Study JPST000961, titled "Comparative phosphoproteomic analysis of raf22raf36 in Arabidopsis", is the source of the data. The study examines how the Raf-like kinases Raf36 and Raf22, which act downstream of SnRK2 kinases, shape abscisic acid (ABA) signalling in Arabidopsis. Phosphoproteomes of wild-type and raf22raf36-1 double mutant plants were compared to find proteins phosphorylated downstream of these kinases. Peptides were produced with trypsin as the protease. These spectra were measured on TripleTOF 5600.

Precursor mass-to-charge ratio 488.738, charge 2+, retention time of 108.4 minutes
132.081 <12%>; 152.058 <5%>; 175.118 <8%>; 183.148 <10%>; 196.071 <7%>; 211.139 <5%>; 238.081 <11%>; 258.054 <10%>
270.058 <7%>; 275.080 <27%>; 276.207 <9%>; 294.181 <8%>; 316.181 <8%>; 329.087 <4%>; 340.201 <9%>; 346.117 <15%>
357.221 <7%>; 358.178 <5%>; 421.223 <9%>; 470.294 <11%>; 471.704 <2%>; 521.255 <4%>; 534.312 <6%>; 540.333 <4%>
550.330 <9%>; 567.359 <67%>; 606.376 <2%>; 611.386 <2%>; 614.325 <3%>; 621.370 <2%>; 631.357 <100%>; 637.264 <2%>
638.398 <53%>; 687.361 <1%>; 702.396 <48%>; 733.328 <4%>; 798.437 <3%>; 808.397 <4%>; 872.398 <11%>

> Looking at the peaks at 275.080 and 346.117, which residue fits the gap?
Taking the difference yields 71.037, in agreement with alanine (A), residue mass 71.037.

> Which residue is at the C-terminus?
Arginine, R.

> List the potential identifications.
NC[Carbamidomethyl]APIM[Oxidation]VR [confident]

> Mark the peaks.
y1	175.118
y3	421.223
y5	631.357
y5 2+	316.181
y6	702.396
b2	275.080
b3	346.117
y3-CH4SO	357.221
y5-CH4SO	567.359
y5-NH3	614.325
y6-CH4SO	638.398
b2-NH3	258.054
b3-NH3	329.087
int. PIM[Oxidation]	358.178

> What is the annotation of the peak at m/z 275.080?
You are looking at b2 at m/z 275.080, which corresponds to the first 2 residues (NC), charge 1+.

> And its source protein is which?
L-ascorbate peroxidase 1, cytosolic (APX1, Q05431), residues 31 to 38.

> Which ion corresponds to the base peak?
What appears at m/z 631.357 is y5, namely the last 5 residues (PIMVR), charge 1+.

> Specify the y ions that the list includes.
y1, y3, y5 and y6.